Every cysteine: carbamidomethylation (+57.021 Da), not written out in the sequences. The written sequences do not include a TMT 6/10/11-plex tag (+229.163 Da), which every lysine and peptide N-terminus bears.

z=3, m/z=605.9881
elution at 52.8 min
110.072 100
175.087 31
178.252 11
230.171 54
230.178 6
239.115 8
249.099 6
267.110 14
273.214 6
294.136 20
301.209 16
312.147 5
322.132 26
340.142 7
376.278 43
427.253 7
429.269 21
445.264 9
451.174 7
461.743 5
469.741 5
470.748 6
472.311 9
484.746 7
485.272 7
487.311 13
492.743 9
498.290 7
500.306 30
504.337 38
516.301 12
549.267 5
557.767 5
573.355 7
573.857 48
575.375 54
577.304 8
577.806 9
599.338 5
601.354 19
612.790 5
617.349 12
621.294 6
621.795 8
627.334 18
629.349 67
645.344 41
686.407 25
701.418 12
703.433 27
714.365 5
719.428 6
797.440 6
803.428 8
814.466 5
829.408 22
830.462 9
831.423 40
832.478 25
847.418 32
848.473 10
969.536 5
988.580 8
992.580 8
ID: AQAEW(+31.99)HEQAQK - fairly confident
Elemental formula: C73[13C]8H124N20[15N]2O25 | Mass error: +5.9 ppm | Bond coverage: 10 of 10 | Protein's organism: Desulfitobacterium hafniense | Observed mass: 1814.942 Da
Ions assigned: y1 (376.28), y2 (504.34), y3 (575.38), y4 (703.43), y5 (832.48), y6 (969.54), y6^2 (485.27), b1 (301.21), b2 (429.27), b3 (500.31), b4 (629.35), b5 (847.42), b6^2 (492.74), b8^2 (621.29), y2-17 (487.31), y4-17 (686.41), y5-18 (814.47), b5-18 (829.41), a1 (273.21), a3 (472.31), a4 (601.35), int HE-28 (239.12), int HE-18 (249.10), int HE (267.11), imm. H (110.07), whole tag (230.17), b8^2 13C (621.80)

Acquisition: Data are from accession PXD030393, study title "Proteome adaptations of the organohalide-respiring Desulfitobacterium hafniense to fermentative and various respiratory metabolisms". This one is from Desulfitobacterium hafniense DCB-2. Experimental condition: strain: DCB-2; material: cells; extract: OFF-Gel peptide fraction; fraction: 05. enzyme=trypsin. The instrument was Orbitrap Fusion Lumos, and the fragmentation method was HCD.